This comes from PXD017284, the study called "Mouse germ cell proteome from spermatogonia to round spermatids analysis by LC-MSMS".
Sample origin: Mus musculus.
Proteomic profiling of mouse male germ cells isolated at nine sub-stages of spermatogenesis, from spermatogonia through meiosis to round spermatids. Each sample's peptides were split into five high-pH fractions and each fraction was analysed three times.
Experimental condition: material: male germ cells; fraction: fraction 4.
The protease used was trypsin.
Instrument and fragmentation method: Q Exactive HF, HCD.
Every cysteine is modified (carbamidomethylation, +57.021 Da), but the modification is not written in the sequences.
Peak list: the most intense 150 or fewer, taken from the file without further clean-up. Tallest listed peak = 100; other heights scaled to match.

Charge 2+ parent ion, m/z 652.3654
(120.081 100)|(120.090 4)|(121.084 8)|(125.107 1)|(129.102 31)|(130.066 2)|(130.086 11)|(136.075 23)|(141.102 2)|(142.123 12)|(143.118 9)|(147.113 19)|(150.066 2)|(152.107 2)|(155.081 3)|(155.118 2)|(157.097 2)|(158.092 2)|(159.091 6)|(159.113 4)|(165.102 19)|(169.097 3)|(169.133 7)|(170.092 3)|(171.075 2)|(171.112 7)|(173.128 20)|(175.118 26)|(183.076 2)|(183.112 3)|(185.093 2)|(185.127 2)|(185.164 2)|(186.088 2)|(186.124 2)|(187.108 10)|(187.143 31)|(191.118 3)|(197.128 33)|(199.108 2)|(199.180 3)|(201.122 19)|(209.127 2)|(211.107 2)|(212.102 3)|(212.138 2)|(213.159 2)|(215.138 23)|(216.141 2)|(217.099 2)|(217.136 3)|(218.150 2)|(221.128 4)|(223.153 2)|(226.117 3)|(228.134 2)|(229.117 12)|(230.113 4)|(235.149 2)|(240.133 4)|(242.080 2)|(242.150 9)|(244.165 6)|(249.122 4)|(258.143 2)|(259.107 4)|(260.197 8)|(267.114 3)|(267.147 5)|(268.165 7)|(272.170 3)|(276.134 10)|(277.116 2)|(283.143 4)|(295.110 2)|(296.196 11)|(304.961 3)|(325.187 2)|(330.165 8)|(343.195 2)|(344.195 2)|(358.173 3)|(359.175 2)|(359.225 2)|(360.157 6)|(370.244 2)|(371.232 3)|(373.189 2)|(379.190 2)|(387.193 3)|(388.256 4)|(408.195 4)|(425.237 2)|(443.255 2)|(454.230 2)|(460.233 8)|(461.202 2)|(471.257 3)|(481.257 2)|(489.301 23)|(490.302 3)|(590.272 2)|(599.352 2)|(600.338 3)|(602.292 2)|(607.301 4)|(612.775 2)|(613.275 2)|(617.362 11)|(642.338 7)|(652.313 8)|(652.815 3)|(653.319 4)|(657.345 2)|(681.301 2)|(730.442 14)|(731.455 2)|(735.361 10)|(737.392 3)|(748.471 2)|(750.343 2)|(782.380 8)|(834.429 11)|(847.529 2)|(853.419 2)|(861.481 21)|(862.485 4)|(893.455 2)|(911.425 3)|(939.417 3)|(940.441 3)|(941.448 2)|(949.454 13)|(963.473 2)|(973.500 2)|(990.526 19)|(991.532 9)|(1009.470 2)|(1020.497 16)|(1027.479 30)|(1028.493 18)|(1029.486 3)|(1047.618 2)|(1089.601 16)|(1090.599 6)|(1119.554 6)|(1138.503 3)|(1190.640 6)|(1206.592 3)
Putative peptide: ITVEMLQTQLK, firm, 99%
Elemental formula: C57H102N14O18S
Error: -4.2 ppm
Explained intensity: 35%
Backbone bonds with an ion: 10 of 10
Precursor neutral mass: 1302.716 Da
Order not shown by the fragments: none
Peak annotations:
  129.102 y1-H2O
  130.086 y1-NH3
  147.113 y1
  187.143 a2
  197.128 b2-H2O
  215.138 b2
  216.141 b2 isotope
  260.197 y2
  296.196 b3-H2O
  325.187 int(LQT-H2O)
  330.165 int(TVE)
  343.195 int(LQT)
  358.173 int(QTQ)
  359.175 int(QTQ) isotope
  360.157 int(VEM)
  370.244 y3-H2O
  371.232 y3-NH3
  373.189 int(MLQ)
  388.256 y3
  425.237 b4-H2O
  443.255 b4
  461.202 int(TVEM)
  471.257 int(LQTQ)
  489.301 y4
  490.302 y4 isotope
  599.352 y5-H2O
  600.338 y5-NH3
  617.362 y5
  730.442 y6
  861.481 y7
  862.485 y7 isotope
  973.500 y8-NH3
  990.526 y8
  991.532 y8 isotope
  1089.601 y9
  1090.599 y9 isotope
  1190.640 y10